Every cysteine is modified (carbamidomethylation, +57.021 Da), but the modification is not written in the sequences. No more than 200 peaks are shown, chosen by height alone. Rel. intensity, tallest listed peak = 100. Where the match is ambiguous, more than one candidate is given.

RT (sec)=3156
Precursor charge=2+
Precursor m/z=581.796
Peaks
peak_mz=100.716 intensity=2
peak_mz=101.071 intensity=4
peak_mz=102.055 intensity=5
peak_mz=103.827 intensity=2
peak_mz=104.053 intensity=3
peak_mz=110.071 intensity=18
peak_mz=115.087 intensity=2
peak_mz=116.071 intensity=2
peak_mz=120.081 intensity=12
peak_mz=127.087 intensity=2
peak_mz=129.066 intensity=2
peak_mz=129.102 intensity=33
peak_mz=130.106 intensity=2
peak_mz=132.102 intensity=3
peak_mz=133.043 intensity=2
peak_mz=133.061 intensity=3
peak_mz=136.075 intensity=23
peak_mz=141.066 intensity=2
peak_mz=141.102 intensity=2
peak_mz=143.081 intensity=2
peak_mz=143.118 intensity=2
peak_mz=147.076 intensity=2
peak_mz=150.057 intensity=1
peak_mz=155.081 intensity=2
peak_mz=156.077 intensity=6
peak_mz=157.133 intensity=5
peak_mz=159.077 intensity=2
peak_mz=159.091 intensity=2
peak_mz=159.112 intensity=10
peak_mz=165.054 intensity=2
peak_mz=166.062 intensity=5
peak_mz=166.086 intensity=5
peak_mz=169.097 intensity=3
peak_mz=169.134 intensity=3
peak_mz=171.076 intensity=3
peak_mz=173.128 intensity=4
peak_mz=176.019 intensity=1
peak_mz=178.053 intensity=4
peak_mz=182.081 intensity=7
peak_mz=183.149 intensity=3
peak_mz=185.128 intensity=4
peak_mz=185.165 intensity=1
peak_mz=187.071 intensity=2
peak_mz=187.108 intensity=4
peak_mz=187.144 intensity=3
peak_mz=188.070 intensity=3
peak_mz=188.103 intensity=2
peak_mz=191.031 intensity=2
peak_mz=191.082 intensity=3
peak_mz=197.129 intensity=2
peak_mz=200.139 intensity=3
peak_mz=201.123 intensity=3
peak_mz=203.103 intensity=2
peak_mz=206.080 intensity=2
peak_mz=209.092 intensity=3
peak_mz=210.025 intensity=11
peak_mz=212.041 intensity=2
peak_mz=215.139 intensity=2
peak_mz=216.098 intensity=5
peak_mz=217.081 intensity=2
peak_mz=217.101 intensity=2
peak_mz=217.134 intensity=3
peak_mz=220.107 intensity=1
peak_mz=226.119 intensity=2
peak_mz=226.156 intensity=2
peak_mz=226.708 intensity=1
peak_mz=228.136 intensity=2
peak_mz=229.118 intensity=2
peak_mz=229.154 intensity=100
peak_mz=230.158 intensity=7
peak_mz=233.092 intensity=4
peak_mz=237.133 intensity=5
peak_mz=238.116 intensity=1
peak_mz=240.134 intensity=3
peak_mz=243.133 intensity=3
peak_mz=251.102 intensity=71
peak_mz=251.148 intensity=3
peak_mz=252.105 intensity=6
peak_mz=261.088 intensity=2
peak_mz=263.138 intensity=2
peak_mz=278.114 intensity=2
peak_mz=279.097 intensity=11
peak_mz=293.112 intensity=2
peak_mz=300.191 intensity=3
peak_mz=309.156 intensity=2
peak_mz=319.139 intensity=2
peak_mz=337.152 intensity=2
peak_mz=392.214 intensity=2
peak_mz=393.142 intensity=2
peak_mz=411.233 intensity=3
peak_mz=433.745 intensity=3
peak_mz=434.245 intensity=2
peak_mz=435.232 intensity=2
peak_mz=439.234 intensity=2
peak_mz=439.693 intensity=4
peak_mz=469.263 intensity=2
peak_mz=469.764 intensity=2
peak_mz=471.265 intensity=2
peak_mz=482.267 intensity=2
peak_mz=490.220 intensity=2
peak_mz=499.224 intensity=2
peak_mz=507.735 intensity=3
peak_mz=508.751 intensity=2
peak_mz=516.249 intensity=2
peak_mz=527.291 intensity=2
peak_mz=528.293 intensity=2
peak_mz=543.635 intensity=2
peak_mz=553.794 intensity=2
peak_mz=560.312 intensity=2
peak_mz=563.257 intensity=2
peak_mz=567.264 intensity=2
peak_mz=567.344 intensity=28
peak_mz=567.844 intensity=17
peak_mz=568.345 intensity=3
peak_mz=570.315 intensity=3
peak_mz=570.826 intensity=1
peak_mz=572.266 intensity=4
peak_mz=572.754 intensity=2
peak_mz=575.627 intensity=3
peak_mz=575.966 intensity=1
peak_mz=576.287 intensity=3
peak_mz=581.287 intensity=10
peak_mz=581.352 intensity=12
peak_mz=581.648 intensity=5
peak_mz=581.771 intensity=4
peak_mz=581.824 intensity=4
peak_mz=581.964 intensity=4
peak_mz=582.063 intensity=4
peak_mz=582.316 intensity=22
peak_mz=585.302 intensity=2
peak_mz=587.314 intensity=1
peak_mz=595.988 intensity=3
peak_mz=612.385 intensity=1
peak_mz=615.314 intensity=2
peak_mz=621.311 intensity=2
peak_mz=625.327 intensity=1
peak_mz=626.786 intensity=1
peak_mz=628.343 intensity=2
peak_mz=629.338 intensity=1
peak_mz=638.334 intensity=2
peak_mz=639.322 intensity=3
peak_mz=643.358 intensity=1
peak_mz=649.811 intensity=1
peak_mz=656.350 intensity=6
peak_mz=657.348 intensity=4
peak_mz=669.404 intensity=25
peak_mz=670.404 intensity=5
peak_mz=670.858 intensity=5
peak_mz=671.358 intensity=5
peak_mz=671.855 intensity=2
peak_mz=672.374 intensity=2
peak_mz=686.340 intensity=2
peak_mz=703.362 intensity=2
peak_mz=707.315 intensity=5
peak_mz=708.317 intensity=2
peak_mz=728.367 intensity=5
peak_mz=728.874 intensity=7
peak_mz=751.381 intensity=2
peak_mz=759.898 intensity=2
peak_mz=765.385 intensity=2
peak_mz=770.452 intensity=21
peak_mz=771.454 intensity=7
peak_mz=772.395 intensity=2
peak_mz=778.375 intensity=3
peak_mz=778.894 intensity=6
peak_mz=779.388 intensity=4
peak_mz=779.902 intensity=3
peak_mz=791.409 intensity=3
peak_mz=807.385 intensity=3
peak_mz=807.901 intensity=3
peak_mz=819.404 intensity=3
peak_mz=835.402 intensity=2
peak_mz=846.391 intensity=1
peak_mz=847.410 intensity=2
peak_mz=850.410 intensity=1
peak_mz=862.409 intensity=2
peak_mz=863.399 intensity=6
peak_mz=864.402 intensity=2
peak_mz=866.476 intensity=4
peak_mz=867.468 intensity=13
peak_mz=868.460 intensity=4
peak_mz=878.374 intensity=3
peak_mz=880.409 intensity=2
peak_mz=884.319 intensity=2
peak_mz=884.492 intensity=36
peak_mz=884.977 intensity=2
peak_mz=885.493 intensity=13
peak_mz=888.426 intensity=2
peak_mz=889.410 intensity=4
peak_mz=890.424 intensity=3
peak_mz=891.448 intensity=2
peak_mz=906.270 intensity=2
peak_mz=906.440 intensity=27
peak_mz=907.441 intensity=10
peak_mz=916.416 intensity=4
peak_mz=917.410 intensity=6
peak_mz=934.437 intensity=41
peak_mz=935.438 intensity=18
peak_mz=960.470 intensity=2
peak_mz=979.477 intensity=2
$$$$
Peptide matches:
- DYNTGRVGAPL 99%
Formula: C50H79N15O17
Theoretical neutral mass: 1161.5778 Da
Matched intensity: 48%
Cleavages seen: 8 of 10
Source protein: Fatty acid CoA ligase Acsl3 (ACSL3, O95573)
Residues: 491-501
Taxon: Homo sapiens
Order taken from the database: D1-Y2, V7-G8
Annotation: 132.10: y_1; 229.15: y_2; 300.19: y_3; 612.39: y_6; 669.40: y_7; 770.45: y_8; 884.49: y_9; 279.10: b_2; 393.14: b_3; 707.32: b_6; 863.40: b_8; 934.44: b_9; 516.25: b_10++; 866.48: y_9-H2O; 867.47: y_9-NH3; 433.75: y_9-H2O++; 261.09: b_2-H2O; 917.41: b_9-NH3; 507.74: b_10-NH3++; 251.10: a_2; 835.40: a_8; 906.44: a_9; 101.07: int. GA-CO; 129.07: int. GA; 141.07: int. TG-H2O; 141.10: int. AP-CO; 159.08: int. TG; 169.10: int. AP; 188.10: int. NT-CO; 216.10: int. NT; 226.12: int. GAP; 228.14: int. VGA; 278.11: int. YN; 136.08: Y immonium; 217.10: int. NT M+1; 230.16: y_2 M+1; 252.11: a_2 M+1; 434.25: y_9-H2O++ M+1; 670.40: y_7 M+1; 708.32: b_6 M+1; 771.45: y_8 M+1; 864.40: b_8 M+1; 885.49: y_9 M+1; 907.44: a_9 M+1; 935.44: b_9 M+1

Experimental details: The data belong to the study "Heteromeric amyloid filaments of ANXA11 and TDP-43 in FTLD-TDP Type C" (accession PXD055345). Sample source (organism): Homo sapiens. Sample conditions: material: prefrontal cortex, sarkosyl-insoluble filament extract; clinical group: FTLD-TDP type C; extract: sarkosyl-insoluble, chymotrypsin digest; fraction: 2. Cleavage enzyme: chymotrypsin. MS instrument: Q Exactive Plus | fragmentation: HCD.